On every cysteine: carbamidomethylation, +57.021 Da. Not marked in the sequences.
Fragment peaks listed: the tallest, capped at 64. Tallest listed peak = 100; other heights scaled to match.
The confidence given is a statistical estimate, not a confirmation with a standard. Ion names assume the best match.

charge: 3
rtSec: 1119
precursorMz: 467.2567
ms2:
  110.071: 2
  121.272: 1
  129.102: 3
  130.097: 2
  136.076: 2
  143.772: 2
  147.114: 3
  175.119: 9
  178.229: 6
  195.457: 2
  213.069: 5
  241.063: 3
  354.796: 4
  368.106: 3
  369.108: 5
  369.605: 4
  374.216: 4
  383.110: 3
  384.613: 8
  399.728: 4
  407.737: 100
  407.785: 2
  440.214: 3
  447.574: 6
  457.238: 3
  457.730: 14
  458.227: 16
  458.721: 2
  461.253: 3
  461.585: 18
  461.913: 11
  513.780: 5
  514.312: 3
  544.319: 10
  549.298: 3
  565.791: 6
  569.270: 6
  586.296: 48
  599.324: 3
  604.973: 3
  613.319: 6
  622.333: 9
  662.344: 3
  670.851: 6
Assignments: y1 175.12, y3 374.22, y5 544.32, y7^2 407.74, y10^2 565.79, y11^2 622.33, b5 586.30, b8^2 457.24, b9^2 513.78, b10^2 549.30, b11^2 613.32, b5-NH3 569.27, precursor-H2O^3 461.25, precursor-NH3^3 461.59
Proposed peptides: {"RLSNDNRGIAQR": "99%"}
Monoisotopic mass: 1398.7440 Da
Mass error: +3.0 ppm
Matched intensity: 63%
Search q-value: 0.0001

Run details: Digestion protease: trypsin. How were the spectra acquired? On Orbitrap Fusion Lumos, using HCD.